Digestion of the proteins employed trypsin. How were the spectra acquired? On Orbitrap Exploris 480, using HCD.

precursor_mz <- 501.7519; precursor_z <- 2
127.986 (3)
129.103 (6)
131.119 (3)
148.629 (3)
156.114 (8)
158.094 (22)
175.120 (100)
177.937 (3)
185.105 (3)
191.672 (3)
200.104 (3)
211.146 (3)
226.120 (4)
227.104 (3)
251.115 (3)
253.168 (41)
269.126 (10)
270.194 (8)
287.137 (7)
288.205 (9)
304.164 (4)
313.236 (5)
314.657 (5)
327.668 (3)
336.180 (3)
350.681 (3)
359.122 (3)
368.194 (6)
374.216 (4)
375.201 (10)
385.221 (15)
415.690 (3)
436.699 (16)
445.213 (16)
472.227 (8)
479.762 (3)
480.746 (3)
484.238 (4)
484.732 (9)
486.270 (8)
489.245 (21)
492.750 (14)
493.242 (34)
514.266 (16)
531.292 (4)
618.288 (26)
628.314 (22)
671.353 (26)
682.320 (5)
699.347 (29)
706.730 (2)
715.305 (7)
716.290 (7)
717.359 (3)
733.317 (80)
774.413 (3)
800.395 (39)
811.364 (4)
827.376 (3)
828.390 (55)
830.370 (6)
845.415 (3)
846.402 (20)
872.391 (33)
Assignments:
  175.120 y1 +R
  304.164 y2 +E
  375.201 y3 +A
  489.245 y4 +N
  618.288 y5 +E
  733.317 y6 +D
  445.213 y7²⁺ +R
  270.194 b2 +LR
  385.221 b3 +D
  514.266 b4 +E
  628.314 b5 +N
  314.657 b5²⁺
  699.347 b6 +A
  828.390 b7 +E
  158.094 y1-NH3
  287.137 y2-NH3
  715.305 y6-H2O
  716.290 y6-NH3
  872.391 y7-NH3
  436.699 y7-NH3²⁺
  253.168 b2-NH3
  368.194 b3-NH3
  682.320 b6-NH3
  811.364 b7-NH3
  486.270 a4
  671.353 a6
  800.395 a7
  492.750 precursor-H2O²⁺
  493.242 precursor-NH3²⁺
  359.122 internal DEN
Leading candidate: LRDENAER, very high, 99%
Modifications: none | Elemental formula: C39H67N15O16 | Theoretical neutral mass: 1001.4890 Da | Share of listed intensity explained: 81% | Order not shown by the fragments: none